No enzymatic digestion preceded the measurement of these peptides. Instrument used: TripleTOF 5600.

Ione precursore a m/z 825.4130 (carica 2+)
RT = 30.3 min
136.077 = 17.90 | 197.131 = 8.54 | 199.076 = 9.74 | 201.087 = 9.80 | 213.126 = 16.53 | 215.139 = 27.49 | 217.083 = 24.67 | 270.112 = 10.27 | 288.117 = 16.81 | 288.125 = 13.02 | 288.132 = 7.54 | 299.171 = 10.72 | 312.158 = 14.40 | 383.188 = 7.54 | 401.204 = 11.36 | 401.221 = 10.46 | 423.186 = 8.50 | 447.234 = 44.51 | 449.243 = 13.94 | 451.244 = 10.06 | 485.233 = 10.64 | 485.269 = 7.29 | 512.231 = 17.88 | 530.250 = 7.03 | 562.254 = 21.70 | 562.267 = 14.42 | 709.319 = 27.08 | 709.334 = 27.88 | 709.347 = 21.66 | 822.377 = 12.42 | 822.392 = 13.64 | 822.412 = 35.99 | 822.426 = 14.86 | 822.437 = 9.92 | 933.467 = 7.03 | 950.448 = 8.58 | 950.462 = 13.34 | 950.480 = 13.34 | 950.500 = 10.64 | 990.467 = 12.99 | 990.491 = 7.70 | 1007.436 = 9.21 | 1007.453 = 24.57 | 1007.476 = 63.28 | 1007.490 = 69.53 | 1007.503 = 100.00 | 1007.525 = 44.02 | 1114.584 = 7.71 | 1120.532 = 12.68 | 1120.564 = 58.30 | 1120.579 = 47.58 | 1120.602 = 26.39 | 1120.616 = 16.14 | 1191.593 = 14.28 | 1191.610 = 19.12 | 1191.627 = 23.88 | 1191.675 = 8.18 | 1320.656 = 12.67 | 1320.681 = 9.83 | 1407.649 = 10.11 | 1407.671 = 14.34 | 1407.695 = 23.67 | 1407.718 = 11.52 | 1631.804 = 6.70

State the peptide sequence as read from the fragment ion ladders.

The precursor ion (m/z 825.4130, charge 2+) has a neutral mass of 1648.811 Da.

Series: y; read from: C-terminus; start: water plus a proton (19.018):
y? 447.234: +428.216 = a gap (residues unknown)
y? 562.254: +115.020 = D
y? 709.319: +147.065 = F
y? 822.412: +113.093 = L/I
y? 950.462: +128.050 = Q
y? 1007.490: +57.028 = G
y? 1120.579: +113.089 = L/I
y? 1191.610: +71.031 = A
y? 1320.656: +129.046 = E
y? 1407.695: +87.039 = S
Remaining mass between the last y ion and MH+: 242.12 = tentatively E + L/I, or K + N, order unknown

From these steps alone: (242.12 Da)SEALGQLFD(428.216 Da). L stands for leucine or isoleucine, which have the same mass.

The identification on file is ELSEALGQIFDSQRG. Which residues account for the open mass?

EL weighs 242.127, for the gap of 242.12.
SQRG weighs 428.213, for the gap of 428.216.
Total: 1648.806 Da calculated, 1648.811 Da from the precursor.

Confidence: 0.99
Ions assigned:
m/z 447.23: y4
m/z 562.25: y5 +D
m/z 709.32: y6 +F
m/z 822.41: y7 +I
m/z 950.46: y8 +Q
m/z 1007.49: y9 +G
m/z 1120.58: y10 +L
m/z 1191.61: y11 +A
m/z 1320.66: y12 +E
m/z 1407.70: y13 +S
m/z 530.25: b5
m/z 990.47: y9-NH3
m/z 312.16: b3-H2O
m/z 512.23: b5-H2O
m/z 215.14: a2
m/z 288.12: SEA internal
m/z 299.17: LGQ internal
m/z 401.20: LSEA internal